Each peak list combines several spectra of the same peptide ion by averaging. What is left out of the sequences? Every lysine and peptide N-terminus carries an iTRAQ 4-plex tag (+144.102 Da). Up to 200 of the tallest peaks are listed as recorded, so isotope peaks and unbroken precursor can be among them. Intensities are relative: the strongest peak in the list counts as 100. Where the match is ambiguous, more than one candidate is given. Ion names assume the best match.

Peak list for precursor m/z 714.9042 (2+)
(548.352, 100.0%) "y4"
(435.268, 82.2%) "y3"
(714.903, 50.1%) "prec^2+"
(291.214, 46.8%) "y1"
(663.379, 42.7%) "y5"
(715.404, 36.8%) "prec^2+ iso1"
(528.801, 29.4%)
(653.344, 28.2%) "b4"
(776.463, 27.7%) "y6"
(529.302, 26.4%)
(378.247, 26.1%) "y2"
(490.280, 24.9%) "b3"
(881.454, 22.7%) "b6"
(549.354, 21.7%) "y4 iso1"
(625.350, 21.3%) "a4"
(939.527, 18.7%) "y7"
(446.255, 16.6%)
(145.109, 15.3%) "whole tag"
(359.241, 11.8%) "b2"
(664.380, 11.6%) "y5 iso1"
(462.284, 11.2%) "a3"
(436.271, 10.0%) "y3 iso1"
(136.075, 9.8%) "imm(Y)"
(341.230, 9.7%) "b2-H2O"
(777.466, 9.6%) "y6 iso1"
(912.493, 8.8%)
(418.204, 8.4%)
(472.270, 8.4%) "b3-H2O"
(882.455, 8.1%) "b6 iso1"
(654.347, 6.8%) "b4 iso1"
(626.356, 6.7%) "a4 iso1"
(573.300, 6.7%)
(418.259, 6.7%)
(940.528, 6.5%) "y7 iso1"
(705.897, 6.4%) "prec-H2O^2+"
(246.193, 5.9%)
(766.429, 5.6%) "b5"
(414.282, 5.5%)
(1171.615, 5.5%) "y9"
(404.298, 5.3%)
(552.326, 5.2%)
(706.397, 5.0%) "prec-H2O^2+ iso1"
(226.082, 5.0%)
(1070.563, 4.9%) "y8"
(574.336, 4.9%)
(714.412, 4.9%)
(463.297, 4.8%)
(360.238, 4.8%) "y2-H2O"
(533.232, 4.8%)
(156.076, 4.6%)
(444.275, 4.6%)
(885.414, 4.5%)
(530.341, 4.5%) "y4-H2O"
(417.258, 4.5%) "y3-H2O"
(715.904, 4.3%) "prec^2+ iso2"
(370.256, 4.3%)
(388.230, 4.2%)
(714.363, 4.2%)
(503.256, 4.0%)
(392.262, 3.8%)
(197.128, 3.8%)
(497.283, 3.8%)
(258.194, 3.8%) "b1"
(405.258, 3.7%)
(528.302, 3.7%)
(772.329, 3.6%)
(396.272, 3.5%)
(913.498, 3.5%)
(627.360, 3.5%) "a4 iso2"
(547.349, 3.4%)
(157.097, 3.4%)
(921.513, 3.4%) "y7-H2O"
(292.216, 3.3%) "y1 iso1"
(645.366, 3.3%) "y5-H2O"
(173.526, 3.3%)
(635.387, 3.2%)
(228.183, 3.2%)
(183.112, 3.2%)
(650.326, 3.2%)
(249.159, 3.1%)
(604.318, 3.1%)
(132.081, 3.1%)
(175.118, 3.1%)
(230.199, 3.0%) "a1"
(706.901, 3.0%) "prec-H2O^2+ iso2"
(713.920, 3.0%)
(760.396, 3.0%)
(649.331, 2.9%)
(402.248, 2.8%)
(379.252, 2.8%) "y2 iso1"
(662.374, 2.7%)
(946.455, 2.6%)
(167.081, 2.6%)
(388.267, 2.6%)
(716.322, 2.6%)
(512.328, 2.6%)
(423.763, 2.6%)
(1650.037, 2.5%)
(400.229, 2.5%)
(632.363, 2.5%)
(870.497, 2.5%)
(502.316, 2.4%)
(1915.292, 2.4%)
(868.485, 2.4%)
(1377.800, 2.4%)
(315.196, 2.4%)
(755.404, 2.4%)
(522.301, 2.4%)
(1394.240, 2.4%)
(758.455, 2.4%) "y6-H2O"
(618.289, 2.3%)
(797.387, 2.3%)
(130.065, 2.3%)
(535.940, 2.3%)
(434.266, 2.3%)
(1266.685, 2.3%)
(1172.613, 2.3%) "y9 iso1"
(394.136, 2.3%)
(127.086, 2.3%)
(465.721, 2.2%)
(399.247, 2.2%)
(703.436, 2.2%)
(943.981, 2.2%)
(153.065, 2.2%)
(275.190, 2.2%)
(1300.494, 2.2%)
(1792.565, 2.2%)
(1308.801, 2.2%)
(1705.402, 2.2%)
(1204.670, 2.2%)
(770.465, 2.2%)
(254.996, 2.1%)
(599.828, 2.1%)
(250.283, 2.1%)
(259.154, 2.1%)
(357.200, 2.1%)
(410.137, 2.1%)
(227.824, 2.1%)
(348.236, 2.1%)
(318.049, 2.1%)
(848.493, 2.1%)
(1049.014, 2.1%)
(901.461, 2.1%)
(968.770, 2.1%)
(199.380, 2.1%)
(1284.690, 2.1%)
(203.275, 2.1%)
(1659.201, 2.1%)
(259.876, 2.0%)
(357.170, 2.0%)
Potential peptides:
1) LTMYLDIGSK: confident
Modifications: only the fixed ones | Molecular formula: C59[13C]6H109N13[15N]2O18S | Bond coverage: 9 of 9 | Order not fixed by the main ion series: none

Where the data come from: The sample analysed here came from Plasmodium falciparum. Tandem mass spectra were obtained by HCD.